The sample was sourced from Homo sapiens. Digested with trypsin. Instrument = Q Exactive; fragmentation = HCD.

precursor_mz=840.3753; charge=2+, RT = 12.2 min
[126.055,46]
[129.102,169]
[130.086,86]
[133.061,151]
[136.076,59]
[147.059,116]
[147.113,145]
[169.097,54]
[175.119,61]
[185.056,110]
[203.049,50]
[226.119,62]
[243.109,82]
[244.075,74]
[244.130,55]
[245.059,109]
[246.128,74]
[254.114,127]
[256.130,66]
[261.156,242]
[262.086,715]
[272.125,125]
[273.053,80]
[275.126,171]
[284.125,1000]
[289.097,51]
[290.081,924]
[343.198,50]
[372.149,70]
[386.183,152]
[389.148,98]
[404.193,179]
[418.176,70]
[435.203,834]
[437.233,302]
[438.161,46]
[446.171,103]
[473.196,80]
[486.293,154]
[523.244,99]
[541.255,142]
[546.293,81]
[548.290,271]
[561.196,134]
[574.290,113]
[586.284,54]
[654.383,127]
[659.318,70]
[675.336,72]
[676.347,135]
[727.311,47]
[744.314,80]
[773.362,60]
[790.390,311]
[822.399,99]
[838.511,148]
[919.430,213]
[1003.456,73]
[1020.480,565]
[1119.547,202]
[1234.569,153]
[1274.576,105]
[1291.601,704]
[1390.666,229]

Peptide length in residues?
Residue count: 14.

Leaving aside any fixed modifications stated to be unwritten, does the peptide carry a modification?
Yes, propionamide on C2 and propionamide on C12.

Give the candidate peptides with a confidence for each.
1) DC[Propionamide]VGDVTENQIC[Propionamide]NK - 0.99

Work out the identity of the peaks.
147.113 y1 | 261.156 y2 | 435.203 y3 | 548.290 y4 | 676.347 y5 | 790.390 y6 | 919.430 y7 | 1020.480 y8 | 1119.547 y9 | 1234.569 y10 | 1291.601 y11 | 1390.666 y12 | 290.081 b2 | 389.148 b3 | 446.171 b4 | 561.196 b5 | 129.102 y1-18 | 130.086 y1-17 | 244.130 y2-17 | 418.176 y3-17 | 659.318 y5-17 | 773.362 y6-17 | 1003.456 y8-17 | 1274.576 y11-17 | 262.086 a2 | 243.109 internal NQ | 272.125 internal VGD | 289.097 internal C[Propionamide]N | 372.149 internal ENQ | 473.196 internal TENQ

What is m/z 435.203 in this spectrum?
Ion: y3. m/z: 435.203. Corresponds to the last 3 residues (CNK), charge 1+.

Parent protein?
Thrombospondin-1 (THBS1, P07996), residues 530 to 543.

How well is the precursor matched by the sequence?
The error is +4.2 ppm, given a calculated m/z of 840.3718.